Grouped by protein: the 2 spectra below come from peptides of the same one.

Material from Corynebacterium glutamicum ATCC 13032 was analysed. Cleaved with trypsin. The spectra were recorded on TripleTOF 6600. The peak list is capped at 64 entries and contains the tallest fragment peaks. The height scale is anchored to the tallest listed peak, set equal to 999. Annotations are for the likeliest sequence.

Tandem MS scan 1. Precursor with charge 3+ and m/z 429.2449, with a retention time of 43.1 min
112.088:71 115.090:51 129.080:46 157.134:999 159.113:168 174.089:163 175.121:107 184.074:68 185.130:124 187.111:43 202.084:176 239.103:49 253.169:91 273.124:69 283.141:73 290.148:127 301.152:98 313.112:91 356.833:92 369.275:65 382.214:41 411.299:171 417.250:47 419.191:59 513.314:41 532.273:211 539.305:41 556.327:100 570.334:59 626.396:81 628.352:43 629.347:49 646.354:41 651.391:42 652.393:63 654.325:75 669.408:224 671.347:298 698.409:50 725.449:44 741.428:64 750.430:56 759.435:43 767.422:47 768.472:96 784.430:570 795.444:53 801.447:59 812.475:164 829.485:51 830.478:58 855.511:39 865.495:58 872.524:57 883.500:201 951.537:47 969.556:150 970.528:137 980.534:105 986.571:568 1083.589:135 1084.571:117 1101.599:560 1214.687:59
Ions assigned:
- R-NH3 immonium, 112.09
- a2+, 157.13
- int(NS-CO), 174.09
- int(NS-H2O), 184.07
- b2+, 185.13
- int(NS), 202.08
- y2-NH3+, 273.12
- int(NSV-H2O), 283.14
- y2+, 290.15
- int(NSV), 301.15
- y3+, 419.19
- y4+, 532.27
- y5-NH3+, 671.35
- y6-NH3+, 784.43
- y6+, 801.45
- y7-NH3+, 883.50
- y8-H2O+, 969.56
- y8-NH3+, 970.53
- y9-H2O+, 1083.59
- y9-NH3+, 1084.57
- y9+, 1101.60
- y10+, 1214.69
Sequence: AINSVIRLERD
Estimated confidence: 0.99

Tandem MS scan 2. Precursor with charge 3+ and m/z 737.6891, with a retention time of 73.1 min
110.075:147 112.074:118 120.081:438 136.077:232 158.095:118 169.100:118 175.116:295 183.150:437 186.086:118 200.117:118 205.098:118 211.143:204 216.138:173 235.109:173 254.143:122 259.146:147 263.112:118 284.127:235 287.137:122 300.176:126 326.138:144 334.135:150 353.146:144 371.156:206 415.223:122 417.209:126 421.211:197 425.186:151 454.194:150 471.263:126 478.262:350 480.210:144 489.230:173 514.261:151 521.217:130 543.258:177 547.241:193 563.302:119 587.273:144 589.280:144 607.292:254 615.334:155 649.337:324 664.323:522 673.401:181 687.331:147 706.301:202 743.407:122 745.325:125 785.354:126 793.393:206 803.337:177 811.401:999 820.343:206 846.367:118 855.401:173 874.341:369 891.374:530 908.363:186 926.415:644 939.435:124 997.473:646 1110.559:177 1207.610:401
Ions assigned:
- F immonium, 120.08
- Y immonium, 136.08
- y1-NH3+, 158.10
- b2+, 169.10
- y1+, 175.12
- int(LP-CO), 183.15
- int(AN), 186.09
- int(FG), 205.10
- int(LP), 211.14
- int(YA), 235.11
- int(PGES), 371.16
- y4+, 478.26
- y6+, 664.32
- b7+, 706.30
- y7-H2O+, 793.39
- y7+, 811.40
- b9-NH3+, 874.34
- b9+, 891.37
- y8+, 926.42
- y9+, 997.47
- y10+, 1110.56
- y11+, 1207.61
Sequence: APGESTYANLPIADFGETTTR
Estimated confidence: 0.99

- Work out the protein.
  Homoserine dehydrogenase (hom, P08499).

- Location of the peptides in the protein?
  APGESTYANLPIADFGETTTR (346-366), AINSVIRLERD (435-445).

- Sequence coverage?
  32 of 445 residues (7%).